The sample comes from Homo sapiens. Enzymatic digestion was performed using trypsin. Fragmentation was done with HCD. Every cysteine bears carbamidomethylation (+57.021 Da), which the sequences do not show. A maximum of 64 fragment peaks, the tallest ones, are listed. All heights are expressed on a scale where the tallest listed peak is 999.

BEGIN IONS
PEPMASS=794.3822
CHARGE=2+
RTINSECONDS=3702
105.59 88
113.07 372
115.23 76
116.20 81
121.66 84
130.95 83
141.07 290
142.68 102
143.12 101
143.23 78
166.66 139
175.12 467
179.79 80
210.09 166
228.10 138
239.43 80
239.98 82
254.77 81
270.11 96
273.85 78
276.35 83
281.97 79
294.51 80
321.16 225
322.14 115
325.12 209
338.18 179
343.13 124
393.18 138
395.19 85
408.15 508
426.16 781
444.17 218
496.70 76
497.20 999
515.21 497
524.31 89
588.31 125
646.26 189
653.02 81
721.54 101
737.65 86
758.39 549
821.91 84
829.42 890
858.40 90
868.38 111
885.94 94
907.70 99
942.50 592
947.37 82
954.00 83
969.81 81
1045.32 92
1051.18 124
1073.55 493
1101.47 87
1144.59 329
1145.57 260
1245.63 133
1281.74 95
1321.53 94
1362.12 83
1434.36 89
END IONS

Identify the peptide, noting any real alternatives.
1. [Carbamyl]-PSDTAMLASYAVYR (confidence 0.99)

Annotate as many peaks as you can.
mz,ion
497.20,b5-H2O
829.42,y7
426.16,b4-H2O
942.50,y8
758.39,y6
515.21,b5
1073.55,y9
175.12,y1
113.07,a1
1144.59,y10
141.07,b1
321.16,y2-NH3
444.17,b4
325.12,b3-H2O
646.26,b6
338.18,y2
210.09,b2-H2O
228.10,b2
393.18,internal-ASYA
1245.63,y11
343.13,b3
322.14,internal-ASY